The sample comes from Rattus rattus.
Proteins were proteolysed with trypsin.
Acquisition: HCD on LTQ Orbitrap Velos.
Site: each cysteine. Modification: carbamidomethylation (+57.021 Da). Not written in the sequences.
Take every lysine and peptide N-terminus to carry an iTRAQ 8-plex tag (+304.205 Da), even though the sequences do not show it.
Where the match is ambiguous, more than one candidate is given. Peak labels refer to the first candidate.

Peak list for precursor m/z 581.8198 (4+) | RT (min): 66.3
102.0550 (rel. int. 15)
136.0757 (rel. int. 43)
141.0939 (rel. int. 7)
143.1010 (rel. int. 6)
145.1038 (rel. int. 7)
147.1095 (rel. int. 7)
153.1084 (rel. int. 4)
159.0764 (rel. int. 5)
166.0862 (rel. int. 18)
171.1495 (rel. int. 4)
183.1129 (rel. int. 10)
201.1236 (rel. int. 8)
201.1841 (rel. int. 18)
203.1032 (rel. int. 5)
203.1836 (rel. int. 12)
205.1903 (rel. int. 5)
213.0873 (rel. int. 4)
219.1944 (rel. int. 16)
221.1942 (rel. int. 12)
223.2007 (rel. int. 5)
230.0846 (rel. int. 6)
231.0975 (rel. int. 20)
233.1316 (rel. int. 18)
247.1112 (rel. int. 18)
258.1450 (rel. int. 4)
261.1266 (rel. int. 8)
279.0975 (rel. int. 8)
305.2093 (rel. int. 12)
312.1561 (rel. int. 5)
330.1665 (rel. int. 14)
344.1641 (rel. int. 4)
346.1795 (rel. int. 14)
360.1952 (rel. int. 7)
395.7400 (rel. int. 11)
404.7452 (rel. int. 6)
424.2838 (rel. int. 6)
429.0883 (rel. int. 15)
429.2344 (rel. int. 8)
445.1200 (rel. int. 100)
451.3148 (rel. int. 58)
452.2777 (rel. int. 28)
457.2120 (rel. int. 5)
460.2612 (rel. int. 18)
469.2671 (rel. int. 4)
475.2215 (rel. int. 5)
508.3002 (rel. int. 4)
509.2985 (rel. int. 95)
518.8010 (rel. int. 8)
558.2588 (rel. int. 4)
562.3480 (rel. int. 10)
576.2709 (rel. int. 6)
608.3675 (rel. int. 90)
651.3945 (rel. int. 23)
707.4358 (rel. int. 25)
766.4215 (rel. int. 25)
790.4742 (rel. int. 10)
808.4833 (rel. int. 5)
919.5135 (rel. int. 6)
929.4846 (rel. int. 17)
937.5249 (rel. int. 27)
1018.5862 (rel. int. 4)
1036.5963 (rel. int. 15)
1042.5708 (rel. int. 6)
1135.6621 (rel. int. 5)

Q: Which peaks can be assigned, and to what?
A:
509.2985 b2+
608.3675 b3+
451.3148 y1+
136.0757 immonium Y
452.2777 b1+
937.5249 b6+
707.4358 b4+
766.4215 y4+
651.3945 y3+
231.0975 int(TE)
233.1316 int(M(+15.99)I-CO)
247.1112 int(VM(+15.99))
929.4846 y5+
1036.5963 b7+
102.0550 immonium E
346.1795 int(VVM(+15.99))
330.1665 int(VTE)
305.2093 whole tag
562.3480 y2-H2O+
790.4742 b5-H2O+
183.1129 int(VT-H2O)
261.1266 int(M(+15.99)I)
279.0975 int(YD)
429.2344 int(VVTE)
201.1236 int(VT)
360.1952 int(VM(+15.99)I)
1042.5708 y6+
424.2838 a1+
919.5135 b6-H2O+
312.1561 int(VTE-H2O)
203.1032 int(TE-CO)
808.4833 b5+
1135.6621 b8+
475.2215 int(EVVM(+15.99))
1018.5862 b7-H2O+
213.0873 int(TE-H2O)

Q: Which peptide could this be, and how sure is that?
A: FGVVTEVVM(+15.99)IYDAEK - 99%

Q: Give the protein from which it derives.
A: DAZ associated protein 1 (Dazap1, A0A8I6ANV1, Rattus norvegicus), residues 166 to 180.

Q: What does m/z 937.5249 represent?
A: That's b6+ at m/z 937.5249, in other words the first 6 residues (FGVVTE), charge 1+.

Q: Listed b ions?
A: b1, b2, b3, b4, b5, b6, b7 and b8.

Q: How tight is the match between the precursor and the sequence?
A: The expected m/z is 581.8222, making the error -4.0 ppm.